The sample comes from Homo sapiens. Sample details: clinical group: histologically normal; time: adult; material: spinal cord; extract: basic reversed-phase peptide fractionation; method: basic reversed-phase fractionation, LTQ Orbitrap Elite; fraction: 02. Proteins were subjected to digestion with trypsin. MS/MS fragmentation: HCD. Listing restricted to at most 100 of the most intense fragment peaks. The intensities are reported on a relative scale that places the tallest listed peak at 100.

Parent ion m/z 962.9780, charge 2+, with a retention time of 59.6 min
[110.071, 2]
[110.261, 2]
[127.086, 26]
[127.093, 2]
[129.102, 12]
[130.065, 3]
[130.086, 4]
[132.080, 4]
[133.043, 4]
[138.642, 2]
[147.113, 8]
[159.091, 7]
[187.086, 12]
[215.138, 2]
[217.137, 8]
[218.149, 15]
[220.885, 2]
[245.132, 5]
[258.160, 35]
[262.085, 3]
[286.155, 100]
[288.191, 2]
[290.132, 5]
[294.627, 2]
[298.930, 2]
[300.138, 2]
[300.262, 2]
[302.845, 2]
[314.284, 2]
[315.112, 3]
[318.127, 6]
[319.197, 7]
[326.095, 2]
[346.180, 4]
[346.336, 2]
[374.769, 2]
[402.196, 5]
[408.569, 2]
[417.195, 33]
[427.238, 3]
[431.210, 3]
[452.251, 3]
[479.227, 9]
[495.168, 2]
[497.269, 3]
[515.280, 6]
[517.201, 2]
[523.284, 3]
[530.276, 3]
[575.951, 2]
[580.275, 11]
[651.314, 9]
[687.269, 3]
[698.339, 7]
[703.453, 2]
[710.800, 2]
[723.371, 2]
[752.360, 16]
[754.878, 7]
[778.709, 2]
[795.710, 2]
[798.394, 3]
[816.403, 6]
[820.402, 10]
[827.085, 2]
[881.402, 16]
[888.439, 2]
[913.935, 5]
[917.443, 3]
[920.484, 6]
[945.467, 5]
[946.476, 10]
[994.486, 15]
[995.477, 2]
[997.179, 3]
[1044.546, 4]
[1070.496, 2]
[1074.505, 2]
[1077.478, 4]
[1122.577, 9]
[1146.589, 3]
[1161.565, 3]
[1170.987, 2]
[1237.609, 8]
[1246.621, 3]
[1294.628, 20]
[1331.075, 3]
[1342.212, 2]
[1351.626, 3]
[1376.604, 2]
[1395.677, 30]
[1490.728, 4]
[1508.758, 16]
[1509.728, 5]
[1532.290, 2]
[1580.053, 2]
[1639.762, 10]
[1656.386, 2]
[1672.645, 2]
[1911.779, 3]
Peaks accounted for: y_1-18 129.10; y_1-17 130.09; immonium C(cam) 133.04; y_1 147.11; immonium W 159.09; int LT 215.14; int ML-28 217.14; y_2 218.15; int ML 245.13; a_2 258.16; int TC(+57.02) 262.09; b_2 286.16; int WM-28 290.13; int WM 318.13; y_3 319.20; int MLT 346.18; int TGDK 402.20; b_3 417.20; int WML 431.21; y_4 479.23; b_4 530.28; y_5 580.28; y_6 651.31; y_13(2+) 698.34; y_7 752.36; y_14(2+) 754.88; y_15(2+) 820.40; y_8 881.40; y_9 994.49; b_9 1044.55; y_10 1122.58; y_11 1237.61; y_12 1294.63; y_13 1395.68; y_14 1508.76
Putative IDs:
  VWMLTGDKLETATC(+57.02)TAK (high)
Error: -1.0 ppm | Intensity explained: 67% | Bond coverage: 15 of 16 | Protein: Probable phospholipid-transporting ATPase IIA (ATP9A, O75110) | Residues the ladder does not order: V1-W2